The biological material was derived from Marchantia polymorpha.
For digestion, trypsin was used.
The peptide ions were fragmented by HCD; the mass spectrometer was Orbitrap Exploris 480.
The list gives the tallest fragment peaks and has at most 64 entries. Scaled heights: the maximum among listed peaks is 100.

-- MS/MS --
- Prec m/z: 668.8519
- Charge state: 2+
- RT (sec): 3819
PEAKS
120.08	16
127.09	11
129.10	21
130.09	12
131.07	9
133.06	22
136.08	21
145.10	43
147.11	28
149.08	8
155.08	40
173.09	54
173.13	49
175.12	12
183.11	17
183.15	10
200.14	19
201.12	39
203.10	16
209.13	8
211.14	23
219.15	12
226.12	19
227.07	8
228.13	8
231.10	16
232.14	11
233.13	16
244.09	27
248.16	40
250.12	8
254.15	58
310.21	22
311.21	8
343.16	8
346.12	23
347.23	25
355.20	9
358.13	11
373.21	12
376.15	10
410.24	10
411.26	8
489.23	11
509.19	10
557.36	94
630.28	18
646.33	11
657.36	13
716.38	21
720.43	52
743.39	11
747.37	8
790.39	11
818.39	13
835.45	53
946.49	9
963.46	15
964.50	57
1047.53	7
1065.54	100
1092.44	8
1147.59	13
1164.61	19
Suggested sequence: ATVTEDYPLVTK, very high, 99%
Molecular formula: C60H97N13O21
Calculated mass: 1335.6922 Da
Intensity explained: 73%
Bonds covered: 9 of 11
Organism: Marchantia polymorpha
Residues the ladder does not order: A1-T2, P8-L9
Ions assigned: 129.10 y1-H2O, 130.09 y1-NH3, 136.08 imm Y, 145.10 a2, 147.11 y1, 155.08 b2-H2O, 173.09 b2, 173.13 TV-CO internal, 183.11 TV-H2O internal, 183.15 PL-CO internal, 201.12 TV internal, 203.10 TE-CO internal, 211.14 PL internal, 231.10 TE internal, 248.16 y2, 254.15 b3-H2O, 310.21 PLV internal, 346.12 TED internal, 347.23 y3, 355.20 b4-H2O, 373.21 b4, 376.15 DYP internal, 411.26 PLVT internal, 489.23 DYPL internal, 509.19 TEDY internal, 557.36 y5, 720.43 y6, 835.45 y7, 946.49 y8-H2O, 964.50 y8, 1047.53 y9-H2O, 1065.54 y9, 1147.59 y10-NH3, 1164.61 y10